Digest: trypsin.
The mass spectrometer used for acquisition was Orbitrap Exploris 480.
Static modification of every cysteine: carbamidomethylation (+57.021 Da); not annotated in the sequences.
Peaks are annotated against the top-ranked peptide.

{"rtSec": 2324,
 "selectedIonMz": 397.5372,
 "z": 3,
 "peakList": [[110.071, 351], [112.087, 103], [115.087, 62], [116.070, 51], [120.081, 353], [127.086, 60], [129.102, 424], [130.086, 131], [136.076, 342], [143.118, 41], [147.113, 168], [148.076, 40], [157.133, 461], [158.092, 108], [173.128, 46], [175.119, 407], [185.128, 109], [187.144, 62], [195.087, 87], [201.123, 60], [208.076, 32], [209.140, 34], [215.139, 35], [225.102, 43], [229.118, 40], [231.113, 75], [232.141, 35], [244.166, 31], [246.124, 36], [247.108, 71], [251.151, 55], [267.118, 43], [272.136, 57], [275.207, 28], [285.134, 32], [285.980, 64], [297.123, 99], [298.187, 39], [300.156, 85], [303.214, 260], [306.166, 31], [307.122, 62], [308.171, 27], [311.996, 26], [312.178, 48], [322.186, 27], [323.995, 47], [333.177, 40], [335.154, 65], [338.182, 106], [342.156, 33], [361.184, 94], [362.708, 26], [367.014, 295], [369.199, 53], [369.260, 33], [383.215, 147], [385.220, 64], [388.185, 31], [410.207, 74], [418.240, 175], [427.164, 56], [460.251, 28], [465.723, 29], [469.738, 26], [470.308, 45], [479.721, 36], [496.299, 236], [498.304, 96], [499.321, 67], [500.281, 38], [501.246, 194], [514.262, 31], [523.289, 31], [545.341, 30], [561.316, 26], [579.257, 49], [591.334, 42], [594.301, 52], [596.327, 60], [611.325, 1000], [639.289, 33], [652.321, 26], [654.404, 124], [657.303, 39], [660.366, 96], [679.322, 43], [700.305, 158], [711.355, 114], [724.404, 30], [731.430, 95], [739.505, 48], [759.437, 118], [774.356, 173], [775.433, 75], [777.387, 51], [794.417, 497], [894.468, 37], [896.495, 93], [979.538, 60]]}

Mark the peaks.
175.12 y1+ +R
303.21 y2+ +K
545.34 y4+ +EL
660.37 y5+ +D
759.44 y6+ +V
896.50 y7+ +H
158.09 y1-NH3+
979.54 y8-CH4SO+
231.11 b2-CH4SO+
267.12 a2+
110.07 imm(H)
112.09 imm(R-NH3)
120.08 imm(F)

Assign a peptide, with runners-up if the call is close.
FM[Oxidation]HVDELKR (0.98)